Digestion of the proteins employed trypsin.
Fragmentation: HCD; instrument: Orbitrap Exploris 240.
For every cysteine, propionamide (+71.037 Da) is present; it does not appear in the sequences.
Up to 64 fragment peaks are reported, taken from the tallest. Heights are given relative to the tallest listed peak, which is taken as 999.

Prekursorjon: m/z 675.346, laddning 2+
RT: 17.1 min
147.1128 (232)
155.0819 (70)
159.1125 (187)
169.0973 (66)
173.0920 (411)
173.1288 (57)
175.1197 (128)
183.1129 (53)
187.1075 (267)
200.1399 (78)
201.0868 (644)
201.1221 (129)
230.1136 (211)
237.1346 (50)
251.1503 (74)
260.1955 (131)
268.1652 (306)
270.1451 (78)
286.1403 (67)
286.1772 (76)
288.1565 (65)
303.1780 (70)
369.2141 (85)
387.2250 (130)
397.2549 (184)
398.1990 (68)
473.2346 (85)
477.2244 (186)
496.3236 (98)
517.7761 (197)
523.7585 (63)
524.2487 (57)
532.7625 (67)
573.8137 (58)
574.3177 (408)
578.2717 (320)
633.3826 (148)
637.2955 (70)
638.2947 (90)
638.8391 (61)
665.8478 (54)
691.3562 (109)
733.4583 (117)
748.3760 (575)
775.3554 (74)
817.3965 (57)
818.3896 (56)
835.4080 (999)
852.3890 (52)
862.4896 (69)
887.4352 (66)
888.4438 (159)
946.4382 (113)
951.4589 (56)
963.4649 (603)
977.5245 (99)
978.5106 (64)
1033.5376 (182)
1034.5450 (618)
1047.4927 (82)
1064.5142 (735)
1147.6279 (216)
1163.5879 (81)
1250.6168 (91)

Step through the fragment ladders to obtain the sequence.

Given a precursor m/z of 675.346 and a charge of 2+, the neutral mass equals 1348.677 Da.

y ladder, starting at 19.018 for water plus a proton, read from the C-terminus:
y1 175.1197: +156.1019 = R
y2 303.1780: +128.0583 = Q
y3 477.2244: +174.0464 = C(+71.04)
y4 578.2717: +101.0473 = T
y5 691.3562: +113.0845 = L/I
y6 748.3760: +57.0198 = G
y7 835.4080: +87.0320 = S
y8 963.4649: +128.0569 = Q
y9 1064.5142: +101.0493 = T
y10 1163.5879: +99.0737 = V
y11 1250.6168: +87.0289 = S
Spacing between the final y ion and MH+: 99.07 = V

b series, read from the N-terminus, beginning at a proton (1.007):
b2 187.1075: +186.1002 = perhaps S + V (order unknown)
b3 286.1772: +99.0697 = V
b4 387.2250: +101.0478 = T

Match = VSVTQSGLTCQR, mass (calc.) = 1348.677 Da. Telling L from I takes more than these masses.

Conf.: almost certain, 99%
Peaks accounted for: 835.4080 is y(7), 1064.5142 is y(9), 963.4649 is y(8), 748.3760 is y(6), 578.2717 is y(4), 268.1652 is b(3)-H2O, 187.1075 is b(2), 230.1136 is internal-TQ, 159.1125 is a(2), 477.2244 is y(3), 387.2250 is b(4), 201.1221 is internal-VT, 175.1197 is y(1), 946.4382 is y(8)-NH3, 691.3562 is y(5), 1250.6168 is y(11), 369.2141 is b(4)-H2O, 473.2346 is y(8)-H2O++, 1047.4927 is y(9)-NH3, 1163.5879 is y(10), 270.1451 is internal-SVT-H2O, 286.1772 is b(3), 303.1780 is y(2), 532.7625 is y(9)++, 169.0973 is b(2)-H2O, 288.1565 is internal-SVT, 523.7585 is y(9)-H2O++, 817.3965 is y(7)-H2O, 173.1288 is internal-VT-CO, 524.2487 is y(9)-NH3++, 818.3896 is y(7)-NH3, 183.1129 is internal-VT-H2O
Likely co-fragmented peptide: AEIGDEVHVHLK (2+, m/z 673.86): 147.1128 is y(1), 201.0868 is b(2), 260.1955 is y(2), 397.2549 is y(3), 496.3236 is y(4), 633.3826 is y(5), 1033.5376 is y(9)